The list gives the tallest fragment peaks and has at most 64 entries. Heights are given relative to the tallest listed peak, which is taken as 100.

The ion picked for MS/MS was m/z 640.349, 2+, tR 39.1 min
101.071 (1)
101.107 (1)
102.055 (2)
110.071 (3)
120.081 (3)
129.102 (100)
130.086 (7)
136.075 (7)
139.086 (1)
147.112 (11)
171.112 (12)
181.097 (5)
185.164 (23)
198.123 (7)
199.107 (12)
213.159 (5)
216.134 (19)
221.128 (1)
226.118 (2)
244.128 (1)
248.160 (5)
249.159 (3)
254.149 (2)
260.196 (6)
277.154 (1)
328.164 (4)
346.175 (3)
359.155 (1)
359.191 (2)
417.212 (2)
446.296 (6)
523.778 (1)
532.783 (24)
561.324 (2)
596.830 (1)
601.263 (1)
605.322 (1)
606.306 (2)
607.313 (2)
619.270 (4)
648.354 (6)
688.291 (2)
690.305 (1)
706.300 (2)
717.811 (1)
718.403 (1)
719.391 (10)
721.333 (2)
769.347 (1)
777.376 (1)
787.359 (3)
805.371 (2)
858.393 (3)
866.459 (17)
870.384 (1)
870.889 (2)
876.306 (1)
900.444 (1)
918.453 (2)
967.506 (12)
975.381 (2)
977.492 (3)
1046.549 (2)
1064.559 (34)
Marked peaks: imm K at 101.107, imm F at 120.081, y1-H2O at 129.102, y1-NH3 at 130.086, y1 at 147.112, internal-VL-CO at 185.164, b2-H2O at 198.123, b2-NH3 at 199.107, internal-VL at 213.159, b2 at 216.134, y2 at 260.196, internal-PTF-H2O at 328.164, internal-PTF at 346.175, internal-PTFA at 417.212, y4 at 446.296, y10-H2O 2+ at 523.778, y10 2+ at 532.783, y5 at 561.324, y11 2+ at 596.830, internal-PTFASD at 619.270, y6 at 648.354, y7 at 719.391, y8 at 866.459, y9 at 967.506, y10-H2O at 1046.549, y10 at 1064.559
Sequences that fit:
  SKPTFASDSVLK: very strong, 99%
Modified residues: none; Formula: C57H94N14O19; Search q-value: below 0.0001; Protein: Ubiquitin carboxyl-terminal hydrolase (UCHL1, A0A671YXK2); Location: 101-112; Residues whose order the peaks leave open: S9-V10

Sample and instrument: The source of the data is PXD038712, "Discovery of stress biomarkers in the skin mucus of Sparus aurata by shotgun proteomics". Sample source (organism): Sparus aurata. Conditions of this sample: material: skin mucus; treatment: hypoxia. Peptides were produced with trypsin as the protease. These spectra were measured on Q Exactive.